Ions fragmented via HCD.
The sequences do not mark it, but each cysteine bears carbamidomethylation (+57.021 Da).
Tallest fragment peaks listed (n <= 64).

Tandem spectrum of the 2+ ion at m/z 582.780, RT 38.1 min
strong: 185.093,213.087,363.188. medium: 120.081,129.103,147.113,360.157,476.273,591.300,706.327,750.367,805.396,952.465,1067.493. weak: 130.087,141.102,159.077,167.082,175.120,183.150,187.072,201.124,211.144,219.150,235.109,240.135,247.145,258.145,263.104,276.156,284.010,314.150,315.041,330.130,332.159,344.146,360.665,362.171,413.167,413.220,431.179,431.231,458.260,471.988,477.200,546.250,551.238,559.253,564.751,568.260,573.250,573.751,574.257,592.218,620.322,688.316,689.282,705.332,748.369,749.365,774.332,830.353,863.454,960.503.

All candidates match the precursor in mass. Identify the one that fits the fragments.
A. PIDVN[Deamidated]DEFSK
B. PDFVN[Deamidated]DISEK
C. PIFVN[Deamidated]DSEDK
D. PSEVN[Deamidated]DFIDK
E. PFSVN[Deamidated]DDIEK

B = PDFVN[Deamidated]DISEK. Count of matched b and y ions: 3 for A, 13 for B, 3 for C, 3 for D and 6 for E.

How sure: 0.90
Interpreted peaks: y1 = 147.113, y2 = 276.156, y3 = 363.188, y4 = 476.273, y5 = 591.300, y6 = 706.327, y7 = 805.396, y8 = 952.465, y9 = 1067.493, b2 = 213.087, b3 = 360.157, b5 = 574.257, b6 = 689.282, y1-H2O = 129.103, y1-NH3 = 130.087, y2-H2O = 258.145, y4-H2O = 458.260, y6-H2O = 688.316, a2 = 185.093, a3 = 332.159, int(IS) = 201.124, int(FV-CO) = 219.150, int(DF-CO) = 235.109, int(FV) = 247.145, int(DF) = 263.104, int(VN[Deamidated]D) = 330.130, int(N[Deamidated]DI) = 344.146, int(DFV) = 362.171, int(N[Deamidated]DIS) = 431.179, int(DFVN[Deamidated]) = 477.200, imm. F = 120.081